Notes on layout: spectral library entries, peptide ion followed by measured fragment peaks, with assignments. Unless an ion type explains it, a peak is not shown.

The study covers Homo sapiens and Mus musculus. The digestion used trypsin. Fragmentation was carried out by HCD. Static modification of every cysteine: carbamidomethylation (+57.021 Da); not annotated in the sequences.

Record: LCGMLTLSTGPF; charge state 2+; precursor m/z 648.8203
BEGIN PEAKS
104.053/5% <immonium M>
120.081/25% <immonium F>
127.087/15% <int. GP-CO>
133.043/6% <immonium C(cam)>
155.082/25% <int. GP>
166.086/4% <y1>
173.129/20% <int. LS-CO>
183.113/4% <int. LS-H2O>
187.144/9% <int. LT-CO>
197.129/5% <int. LT-H2O>
201.123/9% <int. LS>
215.140/7% <int. LT>
263.139/100% <y2>
274.124/6% <b2>
302.151/3% <y3-H2O>
320.160/32% <y3>
331.143/11% <b3>
349.101/12% <int. CGM>
403.200/3% <y4-H2O>
421.208/7% <y4>
434.190/4% <a4>
462.183/7% <b4>
508.242/5% <y5>
658.302/7% <b6-H2O>
END PEAKS
Estimated probability: 99%

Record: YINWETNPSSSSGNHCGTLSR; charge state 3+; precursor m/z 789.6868
BEGIN PEAKS
136.076/85% <immonium Y>
159.092/10% <immonium W>
175.119/12% <y1>
201.124/6% <int. LS>
216.098/8% <int. TN>
228.135/8% <int. IN>
249.160/100% <a2>
262.152/6% <y2>
273.135/31% <int. NW-CO>
277.155/35% <b2>
301.130/24% <int. NW>
316.130/6% <int. WE>
375.237/5% <y3>
391.198/31% <b3>
430.173/14% <int. NWE>
533.307/11% <y5>
675.298/8% <y13 2+>
693.336/13% <y6>
714.820/8% <y14-H2O 2+>
715.314/12% <y14-NH3 2+>
723.824/69% <y14 2+>
780.842/18% <y15 2+>
830.392/8% <y7>
831.372/29% <y16 2+>
886.890/12% <y17-H2O 2+>
895.892/21% <y17 2+>
980.431/6% <y18-NH3 2+>
988.930/12% <y18 2+>
1001.458/8% <y9>
1037.439/10% <y19-NH3 2+>
1045.948/12% <y19 2+>
1088.495/11% <y10>
1175.528/10% <y11>
1262.562/6% <y12>
1349.598/7% <y13>
1446.642/21% <y14>
END PEAKS
Estimated probability: 99%

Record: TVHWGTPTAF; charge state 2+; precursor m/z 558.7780
BEGIN PEAKS
110.072/22% <immonium H>
120.081/100% <immonium F>
159.091/10% <immonium W>
166.086/59% <y1>
173.128/18% <a2>
183.113/8% <b2-H2O>
201.123/22% <b2>
237.123/18% <y2>
338.181/19% <b3>
482.212/8% <int. HWGT>
664.321/10% <b6-H2O>
682.331/17% <b6>
862.419/13% <b8-H2O>
END PEAKS
Estimated probability: 99%

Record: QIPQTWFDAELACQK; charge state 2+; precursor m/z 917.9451
BEGIN PEAKS
101.072/10% <a1>
120.081/8% <immonium F>
129.103/11% <y1-H2O>
130.087/5% <y1-NH3>
133.043/4% <immonium C(cam)>
147.113/13% <y1>
159.092/10% <immonium W>
185.128/3% <int. LA>
198.123/16% <int. PQ-CO>
214.155/100% <a2>
224.139/20% <b2-H2O>
225.124/4% <b2-NH3>
226.119/85% <int. PQ>
230.115/4% <int. QT>
242.150/23% <b2>
257.160/5% <y2-H2O>
258.145/9% <y2-NH3>
275.171/7% <y2>
289.097/4% <int. CQ>
309.156/20% <int. PQT-H2O>
327.166/47% <int. PQT>
435.202/28% <y3>
506.240/28% <y4>
513.246/7% <int. PQTW>
619.323/20% <y5>
660.312/3% <int. PQTWF>
748.368/10% <y6>
775.342/7% <int. PQTWFD>
788.368/12% <y13-H2O 2+>
797.373/27% <y13 2+>
819.401/25% <y7>
908.941/8% <prec-H2O 2+>
934.429/31% <y8>
1081.498/39% <y9>
1267.584/20% <y10>
1368.630/30% <y11>
1593.736/32% <y13>
END PEAKS
Estimated probability: 99%